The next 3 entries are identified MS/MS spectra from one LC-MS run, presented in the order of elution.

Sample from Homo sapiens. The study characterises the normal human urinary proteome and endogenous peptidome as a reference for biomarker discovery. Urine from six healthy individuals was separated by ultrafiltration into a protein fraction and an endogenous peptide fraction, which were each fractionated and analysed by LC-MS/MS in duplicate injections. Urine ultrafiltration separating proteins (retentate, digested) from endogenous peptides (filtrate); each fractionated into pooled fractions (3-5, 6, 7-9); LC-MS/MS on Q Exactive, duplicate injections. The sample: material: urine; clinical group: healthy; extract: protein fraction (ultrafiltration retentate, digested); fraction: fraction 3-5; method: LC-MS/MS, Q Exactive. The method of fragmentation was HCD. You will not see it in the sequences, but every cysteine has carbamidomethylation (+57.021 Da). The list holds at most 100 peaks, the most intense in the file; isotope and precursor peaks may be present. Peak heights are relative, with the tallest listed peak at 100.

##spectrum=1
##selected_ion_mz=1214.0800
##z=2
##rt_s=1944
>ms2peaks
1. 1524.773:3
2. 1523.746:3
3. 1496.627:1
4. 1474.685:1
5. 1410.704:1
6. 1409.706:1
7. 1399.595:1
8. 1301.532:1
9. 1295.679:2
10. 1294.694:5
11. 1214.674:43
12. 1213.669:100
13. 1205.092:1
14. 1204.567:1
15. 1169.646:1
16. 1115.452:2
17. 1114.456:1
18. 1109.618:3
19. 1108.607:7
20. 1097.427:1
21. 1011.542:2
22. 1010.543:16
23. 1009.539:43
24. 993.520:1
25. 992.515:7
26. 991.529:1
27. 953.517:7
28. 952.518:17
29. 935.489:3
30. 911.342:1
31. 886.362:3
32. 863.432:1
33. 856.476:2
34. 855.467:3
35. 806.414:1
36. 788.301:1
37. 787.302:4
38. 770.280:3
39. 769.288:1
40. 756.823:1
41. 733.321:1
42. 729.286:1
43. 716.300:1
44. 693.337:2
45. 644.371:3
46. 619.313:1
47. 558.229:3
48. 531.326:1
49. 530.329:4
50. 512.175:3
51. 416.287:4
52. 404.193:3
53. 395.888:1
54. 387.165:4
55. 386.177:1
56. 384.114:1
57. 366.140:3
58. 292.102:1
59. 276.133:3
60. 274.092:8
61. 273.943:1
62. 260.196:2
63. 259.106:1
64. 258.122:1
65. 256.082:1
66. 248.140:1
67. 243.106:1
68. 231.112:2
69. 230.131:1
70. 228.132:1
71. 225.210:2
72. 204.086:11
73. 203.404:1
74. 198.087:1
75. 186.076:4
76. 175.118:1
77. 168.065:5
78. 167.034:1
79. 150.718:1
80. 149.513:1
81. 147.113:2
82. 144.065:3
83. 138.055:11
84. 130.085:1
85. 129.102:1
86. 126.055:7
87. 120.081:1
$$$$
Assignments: y1 147.113 | y2 260.196 | y4 416.287 | y5 530.329 | y6 644.371 | y8 855.467 | y9 952.518 | y10 1009.539 | y11 1108.607 | y12 1294.694 | y13 1409.706 | y14 1523.746 | b2 276.133 | b3 404.193 | y1-H2O 129.102 | y1-NH3 130.085 | y9-NH3 935.489 | y10-NH3 992.515 | b2-H2O 258.122 | b2-NH3 259.106 | b3-NH3 387.165 | b5-NH3 558.229 | b7-NH3 787.302 | b8-NH3 886.362 | b10-H2O 1114.456 | b12-H2O 1399.595 | a2 248.140 | p-H2O^2+ 1204.567 | internal-QN 243.106 | imm F 120.081 | b7-NH3 iso1 788.301 | y8 iso1 856.476 | y9 iso1 953.517 | y10-NH3 iso1 993.520 | y10 iso1 1010.543 | y10 iso2 1011.542 | y11 iso1 1109.618 | b10-H2O iso1 1115.452 | y13 iso1 1410.704
What it could be:
1. QFQNGNDVNDWVGPPNNNGVIK via the M+1 peak	0.90
Elemental formula: C105H156N32O35
Intensity explained: 41%
Bonds covered: 14 of 21
Precursor neutral mass: 2426.145 Da (M+1 peak)

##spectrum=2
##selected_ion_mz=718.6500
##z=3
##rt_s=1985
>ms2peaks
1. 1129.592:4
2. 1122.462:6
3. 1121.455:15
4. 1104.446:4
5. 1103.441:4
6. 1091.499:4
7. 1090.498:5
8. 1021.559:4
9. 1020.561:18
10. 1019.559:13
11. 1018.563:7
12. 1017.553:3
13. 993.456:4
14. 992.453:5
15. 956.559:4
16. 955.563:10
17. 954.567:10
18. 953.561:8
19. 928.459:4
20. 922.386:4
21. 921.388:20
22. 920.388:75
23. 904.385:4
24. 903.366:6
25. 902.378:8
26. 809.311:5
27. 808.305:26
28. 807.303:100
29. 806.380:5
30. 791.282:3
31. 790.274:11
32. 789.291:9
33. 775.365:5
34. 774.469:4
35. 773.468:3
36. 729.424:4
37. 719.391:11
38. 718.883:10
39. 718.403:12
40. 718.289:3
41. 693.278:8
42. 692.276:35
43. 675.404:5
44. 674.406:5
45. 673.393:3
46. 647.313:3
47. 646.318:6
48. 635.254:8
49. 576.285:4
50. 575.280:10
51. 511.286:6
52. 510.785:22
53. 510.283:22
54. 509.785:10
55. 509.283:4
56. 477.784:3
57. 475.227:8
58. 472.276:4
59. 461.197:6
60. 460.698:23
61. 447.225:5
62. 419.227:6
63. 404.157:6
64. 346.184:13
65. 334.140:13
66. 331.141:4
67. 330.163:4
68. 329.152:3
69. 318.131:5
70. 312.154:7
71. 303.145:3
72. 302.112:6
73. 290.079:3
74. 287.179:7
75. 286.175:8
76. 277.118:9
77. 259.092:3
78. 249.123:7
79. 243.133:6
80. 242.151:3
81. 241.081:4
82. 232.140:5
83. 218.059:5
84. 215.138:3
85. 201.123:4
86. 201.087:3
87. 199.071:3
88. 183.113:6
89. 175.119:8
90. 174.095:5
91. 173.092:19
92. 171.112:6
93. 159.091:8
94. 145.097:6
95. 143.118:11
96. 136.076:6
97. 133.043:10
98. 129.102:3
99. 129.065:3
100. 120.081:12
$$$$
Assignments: y1 175.119 | y2 232.140 | y3 346.184 | y4 475.227 | y5 635.254 | y5^2+ 318.131 | y6 692.276 | y7 807.303 | y7^2+ 404.157 | y8 920.388 | y8^2+ 460.698 | y10 1090.498 | b2 277.118 | b3 334.140 | b4 447.225 | b5 575.280 | b6 646.318 | b7 775.365 | b10 1121.455 | y7-H2O 789.291 | y7-NH3 790.274 | y8-H2O 902.378 | y8-NH3 903.366 | b10-H2O 1103.441 | a2 249.123 | a4 419.227 | internal-GL-CO 143.118 | internal-GL 171.112 | internal-AE-CO 173.092 | internal-AE 201.087 | internal-CG 218.059 | internal-EE-H2O 241.081 | internal-LQ 242.151 | internal-EE 259.092 | internal-EC 290.079 | internal-CGI 331.141 | imm F 120.081 | imm C(cam) 133.043 | internal-AE-CO iso1 174.095 | y8^2+ iso1 461.197 | b5 iso1 576.285 | y6 iso1 693.278 | y7-NH3 iso1 791.282 | y7 iso1 808.305 | y7 iso2 809.311 | y8 iso1 921.388 | y8 iso2 922.386 | y10 iso1 1091.499 | b10-H2O iso1 1104.446 | b10 iso1 1122.462
What it could be:
1. FEGLQAEECGILN(deam)GCENGR	0.90
Elemental formula: C87H136N26O34S2
Intensity explained: 64%
Bonds covered: 16 of 18
Protein: Latent-transforming growth factor beta-binding protein 2 (LTBP2, Q14767)
Organism: Homo sapiens
Precursor neutral mass: 2152.928 Da

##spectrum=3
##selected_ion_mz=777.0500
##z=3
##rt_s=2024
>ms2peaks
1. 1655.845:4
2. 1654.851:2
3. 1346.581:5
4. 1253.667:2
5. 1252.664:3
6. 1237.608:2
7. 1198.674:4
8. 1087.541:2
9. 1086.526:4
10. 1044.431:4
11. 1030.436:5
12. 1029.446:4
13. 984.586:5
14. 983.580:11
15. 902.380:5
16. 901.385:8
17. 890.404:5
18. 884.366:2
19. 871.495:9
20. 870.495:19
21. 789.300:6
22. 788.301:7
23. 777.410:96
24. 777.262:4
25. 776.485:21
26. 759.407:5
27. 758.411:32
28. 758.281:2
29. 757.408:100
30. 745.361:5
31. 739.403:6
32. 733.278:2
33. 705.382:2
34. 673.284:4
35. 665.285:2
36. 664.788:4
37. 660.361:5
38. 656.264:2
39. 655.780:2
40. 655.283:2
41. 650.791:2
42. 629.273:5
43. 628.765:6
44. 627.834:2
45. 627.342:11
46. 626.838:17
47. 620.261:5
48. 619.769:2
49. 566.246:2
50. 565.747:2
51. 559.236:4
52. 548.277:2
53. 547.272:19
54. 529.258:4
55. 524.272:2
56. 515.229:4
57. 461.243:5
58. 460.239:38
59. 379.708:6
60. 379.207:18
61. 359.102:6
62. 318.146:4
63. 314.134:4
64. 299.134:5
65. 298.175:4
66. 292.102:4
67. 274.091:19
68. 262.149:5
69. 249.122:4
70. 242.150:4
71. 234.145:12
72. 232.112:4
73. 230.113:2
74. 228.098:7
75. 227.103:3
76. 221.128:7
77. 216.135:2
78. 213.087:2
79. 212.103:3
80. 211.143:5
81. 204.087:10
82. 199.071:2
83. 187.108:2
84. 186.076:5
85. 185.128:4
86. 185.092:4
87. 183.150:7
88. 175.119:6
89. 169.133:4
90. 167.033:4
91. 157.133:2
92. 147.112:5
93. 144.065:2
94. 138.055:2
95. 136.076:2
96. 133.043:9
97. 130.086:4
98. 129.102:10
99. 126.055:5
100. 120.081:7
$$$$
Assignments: y1 147.112 | y2 234.145 | y4 460.239 | y5 547.272 | y6 660.361 | y7 757.408 | y7^2+ 379.207 | y8 870.495 | y9 983.580 | y12 1198.674 | b5 559.236 | b6 673.284 | b7 788.301 | b8 901.385 | b9 1030.436 | b10^2+ 566.246 | b13 1346.581 | y1-H2O 129.102 | y1-NH3 130.086 | y2-H2O 216.135 | y5-H2O 529.258 | y7-H2O 739.403 | b6-NH3 656.264 | b8-NH3 884.366 | b13-H2O^2+ 664.788 | internal-AL-CO 157.133 | internal-LP-CO 183.150 | internal-SP 185.092 | internal-AL 185.128 | internal-LP 211.143 | internal-PE 227.103 | internal-PLS 298.175 | internal-SPE 314.134 | internal-PLSPE 524.272 | y7^2+ iso1 379.708 | y4 iso1 461.243 | y5 iso1 548.277 | b13-H2O^2+ iso1 665.285 | y7 iso1 758.411 | b7 iso1 789.300 | y8 iso1 871.495 | b8 iso1 902.380 | y9 iso1 984.586
What it could be:
1. DGKEENDIQ(deam)TGSALLPLSPESK	0.98
Elemental formula: C98H161N25O40
Intensity explained: 53%
Bonds covered: 14 of 21
Protein: Receptor-type tyrosine-protein phosphatase zeta (PTPRZ1, P23471)
Organism: Homo sapiens
Precursor neutral mass: 2328.128 Da